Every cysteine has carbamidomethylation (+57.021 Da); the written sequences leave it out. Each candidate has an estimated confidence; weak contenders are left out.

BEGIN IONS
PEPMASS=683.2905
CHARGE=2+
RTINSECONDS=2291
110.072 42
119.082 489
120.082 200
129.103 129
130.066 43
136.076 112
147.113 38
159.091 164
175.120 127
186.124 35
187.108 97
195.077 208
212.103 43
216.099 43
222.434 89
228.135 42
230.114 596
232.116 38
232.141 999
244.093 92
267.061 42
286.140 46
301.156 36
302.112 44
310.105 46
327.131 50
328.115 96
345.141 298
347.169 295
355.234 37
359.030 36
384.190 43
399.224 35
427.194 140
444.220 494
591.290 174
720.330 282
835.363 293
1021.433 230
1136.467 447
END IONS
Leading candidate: TQDWDEFPN[Deamidated]GR
P(correct): 98%
Not ruled out: -
Modifications: deamidation on N9 | Monoisotopic mass: 1364.5633 Da | Explained intensity: 75% | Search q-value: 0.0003 | Protein's organism: Sordaria macrospora
Fragment ions: 120.082 F immonium | 159.091 W immonium | 175.120 y1 | 212.103 b2-H2O | 216.099 internal QD-CO | 230.114 b2 | 232.141 y2 | 244.093 internal QD | 302.112 internal DW | 327.131 b3-H2O | 328.115 b3-NH3 | 345.141 b3 | 347.169 y3 | 427.194 y4-NH3 | 444.220 y4 | 591.290 y5 | 720.330 y6 | 835.363 y7 | 1021.433 y8 | 1136.467 y9

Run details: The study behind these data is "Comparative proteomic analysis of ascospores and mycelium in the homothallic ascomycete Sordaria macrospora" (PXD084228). organism=Sordaria macrospora. Recorded for this sample: genotype: wild type; medium: SWG medium. Protease: trypsin. Setup: Q Exactive HF, HCD.